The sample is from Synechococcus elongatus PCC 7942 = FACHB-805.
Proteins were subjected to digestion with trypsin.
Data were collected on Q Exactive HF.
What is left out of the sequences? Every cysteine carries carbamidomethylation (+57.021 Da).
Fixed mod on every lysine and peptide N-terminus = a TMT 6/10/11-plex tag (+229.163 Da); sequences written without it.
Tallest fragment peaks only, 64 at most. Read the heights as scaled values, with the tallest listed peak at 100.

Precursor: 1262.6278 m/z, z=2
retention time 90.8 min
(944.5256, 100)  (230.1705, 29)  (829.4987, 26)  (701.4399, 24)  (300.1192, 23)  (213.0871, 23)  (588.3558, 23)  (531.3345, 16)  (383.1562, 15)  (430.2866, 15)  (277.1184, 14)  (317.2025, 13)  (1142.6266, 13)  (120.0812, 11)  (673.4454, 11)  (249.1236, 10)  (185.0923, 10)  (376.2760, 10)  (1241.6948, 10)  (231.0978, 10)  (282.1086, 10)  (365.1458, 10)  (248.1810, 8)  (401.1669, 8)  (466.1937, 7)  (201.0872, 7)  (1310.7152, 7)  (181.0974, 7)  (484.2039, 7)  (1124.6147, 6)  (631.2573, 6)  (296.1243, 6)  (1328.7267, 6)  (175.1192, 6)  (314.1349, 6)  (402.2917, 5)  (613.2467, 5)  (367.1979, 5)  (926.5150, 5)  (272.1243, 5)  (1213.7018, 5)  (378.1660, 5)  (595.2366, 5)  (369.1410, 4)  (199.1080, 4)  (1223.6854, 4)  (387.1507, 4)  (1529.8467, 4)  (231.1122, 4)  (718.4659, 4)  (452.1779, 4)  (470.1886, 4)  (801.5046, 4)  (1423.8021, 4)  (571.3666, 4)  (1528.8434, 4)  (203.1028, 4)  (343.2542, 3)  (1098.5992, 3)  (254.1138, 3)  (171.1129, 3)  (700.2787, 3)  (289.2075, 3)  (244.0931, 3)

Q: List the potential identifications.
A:
- SLTGLQDPTVSLSPDSTTEFEA, 99%

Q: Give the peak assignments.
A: 120.0812 -> immonium F | 171.1129 -> int GL | 181.0974 -> int PT-H2O | 185.0923 -> int SP | 199.1080 -> int PT | 201.0872 -> y(2)-H2O | 203.1028 -> int TT | 213.0871 -> int DP | 230.1705 -> intact tag | 231.0978 -> int TE | 244.0931 -> int QD | 249.1236 -> int EF-CO | 277.1184 -> int EF | 282.1086 -> int SPD-H2O | 289.2075 -> a(1) | 296.1243 -> int DPT-H2O | 300.1192 -> int SPD | 314.1349 -> int DPT | 317.2025 -> b(1) | 378.1660 -> int TEF | 387.1507 -> int SPDS | 401.1669 -> int PDST | 402.2917 -> a(2) | 430.2866 -> b(2) | 531.3345 -> b(3) | 588.3558 -> b(4) | 631.2573 -> int PDSTTE | 673.4454 -> a(5) | 701.4399 -> b(5) | 801.5046 -> a(6) | 829.4987 -> b(6) | 926.5150 -> b(7)-H2O | 944.5256 -> b(7) | 1124.6147 -> b(9)-H2O | 1142.6266 -> b(9) | 1213.7018 -> a(10) | 1223.6854 -> b(10)-H2O | 1241.6948 -> b(10) | 1310.7152 -> b(11)-H2O | 1328.7267 -> b(11) | 1423.8021 -> b(12)-H2O | 1528.8434 -> b(13) | 1529.8467 -> b(13) M+1

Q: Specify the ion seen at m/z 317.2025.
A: m/z 317.2025 is due to b(1), that is, the first residue (S), charge 1+.

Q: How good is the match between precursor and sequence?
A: Computed m/z 1262.6288, giving -0.8 ppm error.

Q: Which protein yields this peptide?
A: FHA domain containing protein (Synpcc7942_0565, Q31QS2), residues 199 to 220.

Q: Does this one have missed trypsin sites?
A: Count: 0.